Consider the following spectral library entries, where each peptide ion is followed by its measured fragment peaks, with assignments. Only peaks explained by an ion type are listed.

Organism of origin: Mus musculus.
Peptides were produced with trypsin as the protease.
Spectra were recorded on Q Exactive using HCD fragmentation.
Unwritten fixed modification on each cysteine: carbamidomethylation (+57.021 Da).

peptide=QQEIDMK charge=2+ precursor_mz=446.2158
84.045 (4361) [immonium E-H2O]
84.081 (4186) [immonium K-NH3]
86.097 (8795) [immonium L/I]
88.040 (3334) [immonium D]
101.071 (2300) [a1]
102.055 (1869) [immonium E]
104.053 (2791) [immonium M]
129.102 (6104) [y1-H2O]
130.086 (4061) [y1-NH3]
147.113 (10000) [y1]
239.113 (936) [b2-H2O]
240.098 (2369) [b2-NH3]
278.153 (5622) [y2]
358.160 (660) [internal-EID]
369.141 (836) [b3-NH3]
393.180 (1709) [y3]
437.213 (1201) [precursor-H2O 2+]
481.239 (720) [b4-H2O]
596.264 (2189) [b5-H2O]
635.307 (971) [y5]
Est. probability: 0.98

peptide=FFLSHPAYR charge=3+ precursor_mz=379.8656
86.097 (2404) [immonium L/I]
110.071 (2642) [immonium H]
120.081 (10000) [immonium F]
136.076 (2646) [immonium Y]
141.102 (251) [internal-PA-CO]
169.097 (217) [internal-PA]
173.128 (1209) [internal-LS-CO]
175.119 (1163) [y1]
197.103 (322) [internal-SH-CO]
201.123 (354) [internal-LS]
225.098 (864) [internal-SH]
233.166 (602) [internal-FL-CO]
253.639 (421) [y4 2+]
261.159 (275) [internal-FL]
267.149 (1157) [a2]
320.171 (381) [y2-H2O]
322.168 (919) [y5 2+]
338.181 (396) [y2]
365.685 (422) [y6 2+]
422.229 (745) [y7 2+]
489.243 (200) [y4-NH3]
495.761 (208) [y8 2+]
506.271 (3506) [y4]
643.332 (374) [y5]
730.365 (640) [y6]
Est. probability: 0.99

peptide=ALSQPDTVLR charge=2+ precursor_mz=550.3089
84.045 (895) [immonium Q-NH3]
86.097 (7490) [immonium L/I]
101.072 (1241) [immonium Q]
157.133 (6348) [a2]
173.128 (726) [internal-LS-CO]
175.119 (1392) [y1]
185.128 (4478) [b2]
185.164 (457) [internal-VL-CO]
198.087 (717) [internal-SQ-H2O]
201.123 (608) [internal-LS]
213.160 (456) [internal-VL]
216.098 (2986) [internal-SQ]
254.148 (490) [b3-H2O]
271.176 (755) [y2-NH3]
272.161 (781) [b3]
288.202 (376) [y2]
350.704 (1229) [y6 2+]
382.208 (501) [b4-H2O]
405.727 (852) [y7-H2O 2+]
488.320 (1442) [y4]
603.344 (338) [y5]
700.398 (10000) [y6]
811.435 (350) [y7-NH3]
828.460 (534) [y7]
898.467 (317) [y8-NH3]
915.488 (2678) [y8]
Est. probability: 0.99

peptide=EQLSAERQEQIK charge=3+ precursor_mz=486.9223
101.071 (1373) [immonium Q]
102.055 (1872) [a1]
129.102 (4763) [y1-H2O]
130.086 (3965) [y1-NH3]
147.113 (6423) [y1]
240.097 (4974) [b2-H2O]
242.186 (833) [y2-H2O]
258.108 (852) [b2]
260.196 (5163) [y2]
353.182 (695) [b3-H2O]
401.230 (821) [y6 2+]
465.754 (1298) [y7 2+]
501.273 (3317) [y8 2+]
544.788 (10000) [y9 2+]
591.777 (894) [b10-NH3 2+]
601.329 (5455) [y10 2+]
656.845 (851) [y11-NH3 2+]
942.460 (1041) [b8]
Est. probability: 0.99